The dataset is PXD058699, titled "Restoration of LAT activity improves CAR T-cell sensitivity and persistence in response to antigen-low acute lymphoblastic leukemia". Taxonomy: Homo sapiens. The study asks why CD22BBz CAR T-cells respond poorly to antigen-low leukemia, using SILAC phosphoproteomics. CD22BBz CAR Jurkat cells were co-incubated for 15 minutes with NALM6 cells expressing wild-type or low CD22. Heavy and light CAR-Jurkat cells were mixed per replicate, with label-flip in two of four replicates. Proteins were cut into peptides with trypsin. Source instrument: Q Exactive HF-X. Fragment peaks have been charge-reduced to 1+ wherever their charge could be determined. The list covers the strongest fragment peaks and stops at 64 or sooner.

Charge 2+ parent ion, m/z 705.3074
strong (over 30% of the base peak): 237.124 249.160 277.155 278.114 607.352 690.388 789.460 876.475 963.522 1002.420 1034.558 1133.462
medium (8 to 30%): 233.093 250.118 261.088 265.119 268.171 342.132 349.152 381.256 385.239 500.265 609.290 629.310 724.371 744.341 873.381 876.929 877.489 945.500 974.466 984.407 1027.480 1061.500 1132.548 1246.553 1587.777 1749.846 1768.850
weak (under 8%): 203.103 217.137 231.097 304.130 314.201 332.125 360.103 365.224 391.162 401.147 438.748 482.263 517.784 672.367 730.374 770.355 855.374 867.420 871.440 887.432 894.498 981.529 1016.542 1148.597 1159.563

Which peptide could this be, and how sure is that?
YLMEEDEDAYK[Label:2H(4)]
Match confidence: 99%

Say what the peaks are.
249.160 is a2+, 277.155 is b2+, 314.201 is y2+, 360.103 is internal DED, 385.239 is y3+, 482.263 is y4-H2O+, 500.265 is y4+, 629.310 is y5+, 744.341 is y6+, 855.374 is y7-H2O+, 873.381 is y7+, 984.407 is y8-H2O+, 1002.420 is y8+, 1133.462 is y9+, 1246.553 is y10+

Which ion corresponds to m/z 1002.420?
m/z 1002.420: y8+, the last 8 residues (EEDEDAYK), charge 1+.